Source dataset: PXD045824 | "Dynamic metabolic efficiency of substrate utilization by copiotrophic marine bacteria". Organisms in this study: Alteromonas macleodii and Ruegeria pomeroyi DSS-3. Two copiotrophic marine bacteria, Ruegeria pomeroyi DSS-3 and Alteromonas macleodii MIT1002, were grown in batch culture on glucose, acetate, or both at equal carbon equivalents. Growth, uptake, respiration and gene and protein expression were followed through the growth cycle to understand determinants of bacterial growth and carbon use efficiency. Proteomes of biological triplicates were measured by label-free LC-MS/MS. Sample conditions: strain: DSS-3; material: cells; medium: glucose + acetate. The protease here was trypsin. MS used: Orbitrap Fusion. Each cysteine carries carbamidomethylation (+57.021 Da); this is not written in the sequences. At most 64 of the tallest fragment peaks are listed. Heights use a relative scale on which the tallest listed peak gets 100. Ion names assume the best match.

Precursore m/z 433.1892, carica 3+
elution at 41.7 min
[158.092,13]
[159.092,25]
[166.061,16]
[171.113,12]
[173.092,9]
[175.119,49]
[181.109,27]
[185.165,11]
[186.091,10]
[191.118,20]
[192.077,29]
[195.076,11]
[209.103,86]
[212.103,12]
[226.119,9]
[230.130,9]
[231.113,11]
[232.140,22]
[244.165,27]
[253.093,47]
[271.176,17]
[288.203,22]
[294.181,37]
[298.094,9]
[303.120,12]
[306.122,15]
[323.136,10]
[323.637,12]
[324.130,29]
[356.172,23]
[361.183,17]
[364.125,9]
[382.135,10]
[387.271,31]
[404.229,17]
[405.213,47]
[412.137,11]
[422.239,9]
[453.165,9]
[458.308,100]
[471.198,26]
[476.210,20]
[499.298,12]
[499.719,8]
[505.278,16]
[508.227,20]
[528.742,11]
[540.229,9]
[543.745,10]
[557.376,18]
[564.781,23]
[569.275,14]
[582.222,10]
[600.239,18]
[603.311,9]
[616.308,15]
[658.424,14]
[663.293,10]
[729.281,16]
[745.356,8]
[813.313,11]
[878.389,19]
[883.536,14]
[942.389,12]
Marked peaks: [(405.213, "y3-NH3"), (294.181, "y2"), (471.198, "b4"), (356.172, "b3"), (508.227, "y8-CH4SO^2+"), (191.118, "a2"), (878.389, "y7-CH4SO"), (600.239, "b5"), (404.229, "y3-H2O"), (729.281, "b6"), (505.278, "y4-CH4SO"), (569.275, "y4"), (942.389, "y7"), (422.239, "y3"), (540.229, "y8^2+")]
Proposed sequence: FAHDEEM(+15.99)QFK
Probability: 99%
Modified residues: oxidation on M7 | Molecular formula: C57H80N14O19S | Monoisotopic mass: 1296.5445 Da | Error: +1.0 ppm | Matched intensity: 24% | Bonds covered: 7 of 9 | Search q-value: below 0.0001 | Measured neutral mass: 1296.546 Da
Likely interfering peptide: NCHPQTVAVIR, charge 3, m/z 432.23; its peaks: y1 175.119, y2 288.203, y3 387.271, b3 412.137, y4 458.308, y5 557.376, y6 658.424, y8 883.536